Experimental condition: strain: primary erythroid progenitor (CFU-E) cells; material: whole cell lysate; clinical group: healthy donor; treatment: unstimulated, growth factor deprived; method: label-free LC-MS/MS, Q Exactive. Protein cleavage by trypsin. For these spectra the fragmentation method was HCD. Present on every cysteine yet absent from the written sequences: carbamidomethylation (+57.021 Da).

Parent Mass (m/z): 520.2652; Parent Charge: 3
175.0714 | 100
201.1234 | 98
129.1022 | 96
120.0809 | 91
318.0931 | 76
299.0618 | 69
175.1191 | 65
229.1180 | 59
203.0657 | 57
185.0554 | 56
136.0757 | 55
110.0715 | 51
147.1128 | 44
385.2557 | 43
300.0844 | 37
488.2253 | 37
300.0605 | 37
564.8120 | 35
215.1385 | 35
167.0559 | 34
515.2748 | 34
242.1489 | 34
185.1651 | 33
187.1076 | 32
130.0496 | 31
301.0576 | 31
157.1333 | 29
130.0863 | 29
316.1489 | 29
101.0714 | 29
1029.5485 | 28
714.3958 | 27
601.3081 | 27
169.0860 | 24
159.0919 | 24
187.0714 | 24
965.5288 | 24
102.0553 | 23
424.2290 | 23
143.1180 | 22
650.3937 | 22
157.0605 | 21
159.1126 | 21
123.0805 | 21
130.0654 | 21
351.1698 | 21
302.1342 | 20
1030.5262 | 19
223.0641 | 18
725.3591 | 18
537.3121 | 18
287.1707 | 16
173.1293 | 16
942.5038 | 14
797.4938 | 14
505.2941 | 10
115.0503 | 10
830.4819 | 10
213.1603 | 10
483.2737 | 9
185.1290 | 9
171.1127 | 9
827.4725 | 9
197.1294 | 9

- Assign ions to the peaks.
  147.11 -> y1; 351.17 -> y3; 488.23 -> y4; 601.31 -> y5; 714.40 -> y6; 827.47 -> y7; 942.50 -> y8; 1029.55 -> y9; 515.27 -> y9²⁺; 564.81 -> y10²⁺; 203.07 -> b2; 318.09 -> b3; 129.10 -> y1-H2O; 130.09 -> y1-NH3; 287.17 -> y3-CH4SO; 424.23 -> y4-CH4SO; 537.31 -> y5-CH4SO; 650.39 -> y6-CH4SO; 483.27 -> y9-CH4SO²⁺; 185.06 -> b2-H2O; 300.08 -> b3-H2O; 175.07 -> a2; 302.13 -> internal-VSD; 316.15 -> internal-SDL; 110.07 -> Imm-H

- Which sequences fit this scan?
  DSDLVSDILIHGM[Oxidation]K (99%)

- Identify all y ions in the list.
  y1, y3, y4, y5, y6, y7, y8, y9 and y10.

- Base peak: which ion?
  That peak, m/z 175.0714, is a2: the first 2 residues (DS), charge 1+, minus CO.